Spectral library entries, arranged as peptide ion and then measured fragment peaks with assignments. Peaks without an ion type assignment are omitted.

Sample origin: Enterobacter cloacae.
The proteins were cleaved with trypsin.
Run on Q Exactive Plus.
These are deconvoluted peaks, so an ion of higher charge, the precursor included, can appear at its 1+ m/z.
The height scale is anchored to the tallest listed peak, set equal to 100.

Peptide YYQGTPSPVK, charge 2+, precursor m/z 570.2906
84.045: 7 (imm(Q-NH3)) / 84.081: 7 (imm(K-NH3)) / 101.072: 16 (imm(Q)) / 129.103: 11 (y1-H2O) / 130.087: 4 (y1-NH3) / 136.076: 100 (imm(Y)) /
147.113: 8 (y1) / 169.134: 2 (internal-PV-CO) / 197.129: 3 (internal-PV) / 292.130: 5 (internal-YQ) / 299.139: 61 (a2) / 327.135: 10 (b2) /
343.196: 1 (y7^2) / 343.235: 20 (y3) / 381.213: 3 (internal-PSPV) / 430.268: 3 (y4) / 527.320: 27 (y5) / 628.364: 5 (y6) /
667.378: 6 (y7-H2O) / 685.391: 35 (y7) / 795.435: 17 (y8-H2O) / 796.421: 36 (y8-NH3) / 813.446: 23 (y8) / 976.510: 6 (y9)
Assignment confidence: almost certain, 99%

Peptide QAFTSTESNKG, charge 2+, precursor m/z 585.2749
84.045: 16 (imm(E-H2O)) / 84.082: 16 (imm(K-NH3)) / 101.072: 21 (a1) / 102.056: 6 (imm(E)) / 120.081: 100 (imm(F)) / 172.109: 51 (a2) /
182.094: 28 (b2-H2O) / 183.076: 11 (b2-NH3) / 189.088: 6 (internal-TS) / 200.104: 38 (b2) / 204.135: 21 (y2) / 221.129: 19 (internal-FT-CO) /
249.124: 9 (internal-FT) / 309.151: 6 (y6-H2O^2) / 318.179: 10 (y3) / 330.147: 15 (b3-NH3) / 347.172: 15 (b3) / 405.210: 21 (y4) /
412.198: 8 (y8^2) / 431.194: 9 (b4-NH3) / 534.252: 15 (y5) / 635.300: 28 (y6) / 722.336: 58 (y7) / 747.330: 9 (b7-H2O) /
823.378: 45 (y8) / 948.398: 13 (b9-H2O) / 970.454: 34 (y9)
Assignment confidence: almost certain, 99%

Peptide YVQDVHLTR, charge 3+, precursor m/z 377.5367
84.045: 7 (imm(Q-NH3)) / 86.097: 44 (imm(L/I)) / 101.071: 3 (imm(Q)) / 110.072: 13 (imm(H)) / 112.088: 4 (imm(R-NH3)) / 136.076: 100 (imm(Y)) /
175.119: 20 (y1) / 228.135: 3 (internal-VQ) / 235.144: 25 (a2) / 244.093: 5 (internal-QD) / 276.165: 11 (y2) / 343.163: 4 (internal-VQD) /
352.162: 9 (internal-DVH) / 389.252: 19 (y3) / 425.731: 19 (y7-H2O^2) / 434.736: 3 (y7^2) / 526.311: 38 (y4) / 625.380: 17 (y5) /
740.407: 16 (y6) / 851.443: 35 (y7-NH3) / 967.539: 4 (y8)
Assignment confidence: almost certain, 99%